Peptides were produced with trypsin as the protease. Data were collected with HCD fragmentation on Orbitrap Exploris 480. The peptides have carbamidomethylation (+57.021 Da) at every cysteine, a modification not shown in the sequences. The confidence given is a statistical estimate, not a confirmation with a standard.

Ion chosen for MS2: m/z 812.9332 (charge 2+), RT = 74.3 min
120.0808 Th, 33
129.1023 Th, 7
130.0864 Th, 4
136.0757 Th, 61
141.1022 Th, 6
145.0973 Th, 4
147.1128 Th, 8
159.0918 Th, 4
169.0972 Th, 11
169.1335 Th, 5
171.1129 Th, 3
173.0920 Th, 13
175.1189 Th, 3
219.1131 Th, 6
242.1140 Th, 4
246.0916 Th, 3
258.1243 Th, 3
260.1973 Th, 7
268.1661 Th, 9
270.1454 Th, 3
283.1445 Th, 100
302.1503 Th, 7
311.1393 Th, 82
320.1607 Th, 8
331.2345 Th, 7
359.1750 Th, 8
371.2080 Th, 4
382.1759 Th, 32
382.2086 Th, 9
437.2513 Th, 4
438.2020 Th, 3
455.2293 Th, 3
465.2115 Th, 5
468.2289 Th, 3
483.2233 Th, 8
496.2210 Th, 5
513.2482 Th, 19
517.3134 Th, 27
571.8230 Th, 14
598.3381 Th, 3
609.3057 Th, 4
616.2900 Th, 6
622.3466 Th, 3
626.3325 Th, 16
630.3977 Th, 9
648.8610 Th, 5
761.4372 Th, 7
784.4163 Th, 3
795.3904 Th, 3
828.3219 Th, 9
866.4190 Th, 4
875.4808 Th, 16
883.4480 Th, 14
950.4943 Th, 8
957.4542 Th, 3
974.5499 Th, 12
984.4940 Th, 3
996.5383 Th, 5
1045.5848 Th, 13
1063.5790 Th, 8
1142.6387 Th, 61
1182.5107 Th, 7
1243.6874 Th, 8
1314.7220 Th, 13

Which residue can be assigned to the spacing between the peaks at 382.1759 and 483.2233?
The residue matching the gap of 101.0474 is threonine (T), residue mass 101.0477.

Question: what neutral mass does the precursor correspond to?
Computed: 1623.852 Da. Method: (m/z − 1.00728) × 2.

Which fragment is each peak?
* 147.1128 = y1+
* 260.1973 = y2+
* 331.2345 = y3+
* 517.3134 = y4+
* 630.3977 = y5+
* 761.4372 = y6+
* 875.4808 = y7+
* 974.5499 = y8+
* 1045.5848 = y9+
* 1142.6387 = y10+
* 571.8230 = y10++
* 1243.6874 = y11+
* 622.3466 = y11++
* 1314.7220 = y12+
* 311.1393 = b2+
* 382.1759 = b3+
* 483.2233 = b4+
* 129.1023 = y1-H2O+
* 130.0864 = y1-NH3+
* 648.8610 = y12-H2O++
* 465.2115 = b4-H2O+
* 283.1445 = a2+
* 455.2293 = a4+
* 141.1022 = PA-CO internal
* 145.0973 = AT-CO internal
* 169.0972 = PA internal
* 171.1129 = AV internal
* 173.0920 = AT internal
* 219.1131 = FA internal
* 246.0916 = NM internal
* 258.1243 = WA internal
* 268.1661 = PAV internal
* 270.1454 = ATP internal
* 302.1503 = FAT-H2O internal
* 320.1607 = FAT internal
* 359.1750 = NMI internal
* 371.2080 = IWA internal
* 382.2086 = PAVN internal
* 513.2482 = PAVNM internal
* 626.3325 = PAVNMI internal
* 120.0808 = imm(F)
* 136.0757 = imm(Y)
* 159.0918 = imm(W)

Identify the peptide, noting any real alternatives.
YFATPAVNMIWALK
Match confidence: 99%

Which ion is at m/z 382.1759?
At m/z 382.1759 the ion is b3+, which denotes the first 3 residues (YFA), charge 1+.

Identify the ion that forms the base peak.
The peak at m/z 283.1445 is the ion a2+, which here means the first 2 residues (YF), charge 1+, minus CO.

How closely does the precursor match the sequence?
The mass error is +2.2 ppm, as the calculated m/z is 812.9314.

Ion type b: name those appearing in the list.
b2, b3 and b4.